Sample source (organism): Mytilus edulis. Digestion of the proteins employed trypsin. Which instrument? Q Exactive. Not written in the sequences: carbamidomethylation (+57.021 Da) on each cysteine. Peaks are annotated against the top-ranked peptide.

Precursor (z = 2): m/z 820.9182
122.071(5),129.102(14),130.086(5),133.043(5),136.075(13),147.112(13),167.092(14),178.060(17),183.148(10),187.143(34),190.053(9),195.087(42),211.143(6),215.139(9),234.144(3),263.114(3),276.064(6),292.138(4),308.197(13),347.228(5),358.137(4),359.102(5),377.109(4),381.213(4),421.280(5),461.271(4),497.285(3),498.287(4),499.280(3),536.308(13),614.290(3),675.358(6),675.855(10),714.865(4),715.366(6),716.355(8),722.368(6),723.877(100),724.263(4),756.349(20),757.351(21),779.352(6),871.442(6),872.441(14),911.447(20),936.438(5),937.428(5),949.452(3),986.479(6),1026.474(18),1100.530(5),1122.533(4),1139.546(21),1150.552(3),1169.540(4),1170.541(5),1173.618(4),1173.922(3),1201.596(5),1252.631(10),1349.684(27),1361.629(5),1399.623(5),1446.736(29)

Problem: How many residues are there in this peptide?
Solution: It has 15 residues.

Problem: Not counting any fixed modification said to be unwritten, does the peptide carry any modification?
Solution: No, there is none to report.

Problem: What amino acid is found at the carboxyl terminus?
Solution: Lysine, K.

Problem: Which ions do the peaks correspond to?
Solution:
y1-H2O: 129.102
y1-NH3: 130.086
Y immonium: 136.075
y1: 147.112
a2: 167.092
internal PI-CO: 183.148
b2: 195.087
internal PI: 211.143
b3: 292.138
internal PPI: 308.197
y3: 347.228
internal PPII: 421.280
y4: 461.271
internal PPIID: 536.308
y12++: 675.358
y13-H2O++: 714.865
y13-NH3++: 715.366
y13++: 723.877
y8: 911.447
y9: 1026.474
y10-NH3: 1122.533
y10: 1139.546
y11: 1252.631
y12: 1349.684
y13: 1446.736

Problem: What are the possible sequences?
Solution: GHPPIIDGETYNSIK, firm

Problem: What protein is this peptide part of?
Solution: Nuclear migration protein nudC (MEDL_232, A0A8S3PMK0), residues 215 to 229.

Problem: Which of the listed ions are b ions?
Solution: b2 and b3.

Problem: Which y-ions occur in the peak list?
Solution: y1, y3, y4, y8, y9, y10, y11, y12 and y13.

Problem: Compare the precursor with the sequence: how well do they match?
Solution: Against the calculated m/z of 820.9176, the error is +0.8 ppm.